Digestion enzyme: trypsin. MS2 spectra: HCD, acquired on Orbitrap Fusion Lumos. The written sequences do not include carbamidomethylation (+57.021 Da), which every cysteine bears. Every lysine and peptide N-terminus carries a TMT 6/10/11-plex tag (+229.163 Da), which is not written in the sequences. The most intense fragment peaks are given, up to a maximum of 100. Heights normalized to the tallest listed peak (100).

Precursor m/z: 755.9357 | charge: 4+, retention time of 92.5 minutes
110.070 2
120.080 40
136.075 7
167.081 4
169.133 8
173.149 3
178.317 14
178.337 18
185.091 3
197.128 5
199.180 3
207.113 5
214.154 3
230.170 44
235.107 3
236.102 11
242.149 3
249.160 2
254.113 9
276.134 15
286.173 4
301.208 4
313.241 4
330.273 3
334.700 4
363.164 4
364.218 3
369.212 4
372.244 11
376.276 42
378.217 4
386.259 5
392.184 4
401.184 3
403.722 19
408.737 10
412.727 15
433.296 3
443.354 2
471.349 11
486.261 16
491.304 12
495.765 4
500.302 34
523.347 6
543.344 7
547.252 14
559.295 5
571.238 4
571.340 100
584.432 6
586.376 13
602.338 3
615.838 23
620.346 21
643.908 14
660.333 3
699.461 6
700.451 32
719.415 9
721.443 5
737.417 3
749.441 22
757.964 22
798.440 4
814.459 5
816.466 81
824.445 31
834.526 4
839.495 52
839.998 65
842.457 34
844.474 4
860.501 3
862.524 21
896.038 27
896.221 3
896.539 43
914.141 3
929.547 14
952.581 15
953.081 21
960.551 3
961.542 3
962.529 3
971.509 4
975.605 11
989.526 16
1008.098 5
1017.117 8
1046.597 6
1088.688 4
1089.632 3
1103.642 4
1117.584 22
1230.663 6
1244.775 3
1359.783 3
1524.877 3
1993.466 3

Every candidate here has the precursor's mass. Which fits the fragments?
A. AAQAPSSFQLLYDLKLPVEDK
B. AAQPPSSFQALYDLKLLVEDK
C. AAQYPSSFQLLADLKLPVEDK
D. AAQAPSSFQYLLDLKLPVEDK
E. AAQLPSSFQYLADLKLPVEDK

Pick A, AAQAPSSFQLLYDLKLPVEDK. Count the b and y ions that match: 22 for A, 7 for B, 14 for C, 20 for D and 14 for E.

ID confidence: confident, 99%
Annotation: imm(F) = 120.080, imm(Y) = 136.075, internal-PS-H2O = 167.081, internal-PV-CO = 169.133, internal-PS = 185.091, internal-PV = 197.128, internal-SF-CO = 207.113, internal-QL-CO = 214.154, intact tag = 230.170, internal-SF = 235.107, internal-QL = 242.149, internal-FQ = 276.134, b1 = 301.208, internal-SFQ = 363.164, b2 = 372.244, y1 = 376.276, internal-LYD = 392.184, y5(2+) = 408.737, internal-LK-CO = 443.354, internal-LK = 471.349, y2 = 491.304, b3 = 500.302, a4 = 543.344, internal-PSSFQ = 547.252, b4 = 571.340, internal-LKL = 584.432, internal-DLK = 586.376, y3-H2O = 602.338, y3 = 620.346, y7(2+) = 643.908, internal-PSSFQL = 660.333, internal-DLKL = 699.461, y8(2+) = 700.451, y4 = 719.415, b6-H2O = 737.417, internal-YDLK = 749.441, y9(2+) = 757.964, a7 = 814.459, y5 = 816.466, b7-H2O = 824.445, y10(2+) = 839.495, y10(2+) M+1 = 839.998, b7 = 842.457, y11(2+) = 896.038, y11(2+) M+1 = 896.539, y6 = 929.547, y12(2+) = 952.581, y12(2+) M+1 = 953.081, b8-H2O = 971.509, b8 = 989.526, y13-NH3(2+) = 1008.098, b15(2+) = 1046.597, b9 = 1117.584, b10 = 1230.663